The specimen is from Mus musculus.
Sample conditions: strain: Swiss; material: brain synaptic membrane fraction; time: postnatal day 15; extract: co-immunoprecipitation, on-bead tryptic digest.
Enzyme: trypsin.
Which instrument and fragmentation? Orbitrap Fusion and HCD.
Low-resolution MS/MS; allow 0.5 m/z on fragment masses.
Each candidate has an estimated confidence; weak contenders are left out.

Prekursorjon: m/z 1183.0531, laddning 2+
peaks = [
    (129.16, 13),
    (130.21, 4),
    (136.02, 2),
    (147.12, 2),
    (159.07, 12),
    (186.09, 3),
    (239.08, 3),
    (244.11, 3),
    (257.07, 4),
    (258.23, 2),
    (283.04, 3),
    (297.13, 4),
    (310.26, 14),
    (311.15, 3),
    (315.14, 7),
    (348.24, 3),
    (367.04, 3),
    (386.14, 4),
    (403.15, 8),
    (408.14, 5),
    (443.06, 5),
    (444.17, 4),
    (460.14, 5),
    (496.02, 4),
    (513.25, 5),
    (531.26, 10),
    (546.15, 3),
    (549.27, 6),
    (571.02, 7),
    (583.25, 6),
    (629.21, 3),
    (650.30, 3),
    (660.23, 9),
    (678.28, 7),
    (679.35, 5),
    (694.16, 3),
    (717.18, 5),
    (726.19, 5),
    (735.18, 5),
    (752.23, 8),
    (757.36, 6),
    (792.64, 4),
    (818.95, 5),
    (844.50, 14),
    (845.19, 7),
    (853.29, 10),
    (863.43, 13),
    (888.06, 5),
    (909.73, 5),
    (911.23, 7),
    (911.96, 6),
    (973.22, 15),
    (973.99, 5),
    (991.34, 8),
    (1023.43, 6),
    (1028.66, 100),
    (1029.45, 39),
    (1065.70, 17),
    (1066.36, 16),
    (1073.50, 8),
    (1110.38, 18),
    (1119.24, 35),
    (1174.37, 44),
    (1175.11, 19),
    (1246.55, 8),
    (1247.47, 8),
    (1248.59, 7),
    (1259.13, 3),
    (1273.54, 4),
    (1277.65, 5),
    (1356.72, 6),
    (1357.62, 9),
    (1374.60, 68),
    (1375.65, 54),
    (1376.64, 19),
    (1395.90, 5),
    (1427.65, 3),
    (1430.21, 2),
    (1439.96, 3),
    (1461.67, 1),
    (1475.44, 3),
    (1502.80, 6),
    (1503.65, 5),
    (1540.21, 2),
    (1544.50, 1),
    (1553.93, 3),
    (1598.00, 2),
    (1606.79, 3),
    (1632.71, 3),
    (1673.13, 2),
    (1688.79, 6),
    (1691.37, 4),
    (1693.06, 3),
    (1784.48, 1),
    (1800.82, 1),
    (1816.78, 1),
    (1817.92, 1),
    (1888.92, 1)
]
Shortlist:
#1 FSWGAEGQKPGFGYGGRASDYK (confidence 0.99)
Modified residues: none; Chemical formula: C108H149N29O32; Monoisotopic mass: 2364.0923 Da; Bonds covered: 12 of 21; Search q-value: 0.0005
Explained peaks:
1028.66	b20^2
1374.60	y13
1375.65	y13 13C
1174.37	precursor-H2O^2
1110.38	b21^2
1066.36	y20^2
973.22	y19^2 or b9-H2O
844.50	y16^2
310.26	y2
129.16	y1-H2O
863.43	b8
159.07	imm. W
531.26	b5-H2O
853.29	y8
1357.62	y13-NH3
660.23	b6-H2O
991.34	b9
1073.50	y10
403.15	b3-H2O
845.19	b8-H2O
678.28	b6
549.27	b5
1502.80	y14
583.25	y5
1356.72	y13-H2O
460.14	b4-H2O
408.14	y3-NH3
735.18	b7
1503.65	y14 13C
717.18	b7-H2O
1277.65	y12
650.30	a6
147.12	y1
136.02	imm. Y